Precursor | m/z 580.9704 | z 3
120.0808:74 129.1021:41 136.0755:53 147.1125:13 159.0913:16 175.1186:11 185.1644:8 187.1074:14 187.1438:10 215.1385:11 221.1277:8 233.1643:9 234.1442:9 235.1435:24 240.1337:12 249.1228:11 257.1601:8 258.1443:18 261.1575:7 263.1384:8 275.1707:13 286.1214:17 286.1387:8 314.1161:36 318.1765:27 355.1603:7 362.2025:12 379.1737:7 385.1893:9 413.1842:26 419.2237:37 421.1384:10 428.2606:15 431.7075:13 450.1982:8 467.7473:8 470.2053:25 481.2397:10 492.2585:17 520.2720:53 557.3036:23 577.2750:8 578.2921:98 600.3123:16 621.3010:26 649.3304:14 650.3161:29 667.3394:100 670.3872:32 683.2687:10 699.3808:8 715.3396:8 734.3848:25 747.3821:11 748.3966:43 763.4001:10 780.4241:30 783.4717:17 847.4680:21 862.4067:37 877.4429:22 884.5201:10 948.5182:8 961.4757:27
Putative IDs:
1. FDKWGIDVIFTGSQK, 0.99
Precursor error: +0.6 ppm | Explained intensity: 43% | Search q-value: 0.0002 | From protein: Alanine--glyoxylate aminotransferase 1 (COPRO5265_1352, B5Y5X4) | Location: 177-191 | Taxon: Coprothermobacter proteolyticus | Order not shown by the fragments: F1-W4, G5-I6
Peak identities:
120.0808  immonium F
129.1021  y1-H2O
147.1125  y1
159.0913  immonium W
257.1601  y2-H2O
258.1443  y2-NH3
275.1707  y2
286.1387  internal GID
362.2025  y3
419.2237  y4
431.7075  b7 2+
481.2397  b8 2+
520.2720  y5
577.2750  b4
649.3304  y6-H2O
650.3161  y6-NH3
667.3394  y6
747.3821  b6
763.4001  y7-NH3
780.4241  y7
862.4067  b7
961.4757  b8
Another precursor seems to contribute: VYDTGM(ox)ITILEIM(ox)GR [z=3] - y1 175.1186, b2 263.1384, y3 379.1737, y4 492.2585, y5 621.3010, b6 683.2687, y6 734.3848, y7 847.4680, y8 948.5182

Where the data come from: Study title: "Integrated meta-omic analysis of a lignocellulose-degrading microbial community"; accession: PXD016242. Conditions of this sample: organism: SEM1b microbial consortium (Ruminiclostridium thermocellum, Coprothermobacter proteolyticus, Methanothermobacter thermautotrophicus and others); material: cells from culture; medium: spruce cellulose medium; time: 18 h. Protein cleavage by trypsin. Acquisition details: instrument Q Exactive, fragmentation HCD.